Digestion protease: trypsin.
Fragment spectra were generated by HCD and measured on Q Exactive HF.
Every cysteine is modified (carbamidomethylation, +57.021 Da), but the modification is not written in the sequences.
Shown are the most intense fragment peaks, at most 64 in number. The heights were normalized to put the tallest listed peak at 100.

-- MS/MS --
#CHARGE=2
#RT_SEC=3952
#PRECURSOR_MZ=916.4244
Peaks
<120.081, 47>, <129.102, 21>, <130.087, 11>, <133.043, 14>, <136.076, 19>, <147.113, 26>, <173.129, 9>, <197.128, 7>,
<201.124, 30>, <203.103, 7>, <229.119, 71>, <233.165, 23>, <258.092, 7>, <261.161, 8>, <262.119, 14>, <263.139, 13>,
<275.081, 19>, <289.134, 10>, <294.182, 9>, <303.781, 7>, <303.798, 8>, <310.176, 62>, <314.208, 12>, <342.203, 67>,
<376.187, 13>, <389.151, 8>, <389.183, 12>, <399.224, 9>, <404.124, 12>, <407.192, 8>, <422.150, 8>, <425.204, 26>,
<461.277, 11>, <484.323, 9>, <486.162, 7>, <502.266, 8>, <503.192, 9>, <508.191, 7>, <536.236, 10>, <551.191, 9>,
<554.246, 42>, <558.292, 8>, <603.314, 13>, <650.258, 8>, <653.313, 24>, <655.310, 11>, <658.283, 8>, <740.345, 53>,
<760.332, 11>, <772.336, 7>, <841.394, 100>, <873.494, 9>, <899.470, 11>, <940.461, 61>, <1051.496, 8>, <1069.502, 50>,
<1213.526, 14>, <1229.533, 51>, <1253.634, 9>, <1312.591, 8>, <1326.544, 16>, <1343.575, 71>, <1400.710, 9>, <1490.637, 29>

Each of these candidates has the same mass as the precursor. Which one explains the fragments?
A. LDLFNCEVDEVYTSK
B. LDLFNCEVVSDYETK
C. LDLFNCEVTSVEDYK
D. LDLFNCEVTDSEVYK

Answer C: LDLFNCEVTSVEDYK.

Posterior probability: 0.99
Fragment matches:
mz,ion
841.39,y7
1343.58,y11
229.12,b2
342.20,b3
310.18,y2
940.46,y8
740.35,y6
1229.53,y10
1069.50,y9
120.08,imm. F
554.25,y4
201.12,a2
1490.64,y12
147.11,y1
425.20,y3
653.31,y5
233.17,internal LF-CO
129.10,y1-H2O
136.08,imm. Y
275.08,internal NC
1326.54,y11-NH3
133.04,imm. C(cam)
262.12,internal FN
603.31,b5
376.19,internal DLF
314.21,a3
404.12,internal NCE
130.09,y1-NH3
536.24,y4-H2O
551.19,internal FNCE
503.19,internal NCEV
422.15,internal FNC
389.15,internal CEV
407.19,y3-H2O
1051.50,y9-H2O
261.16,internal LF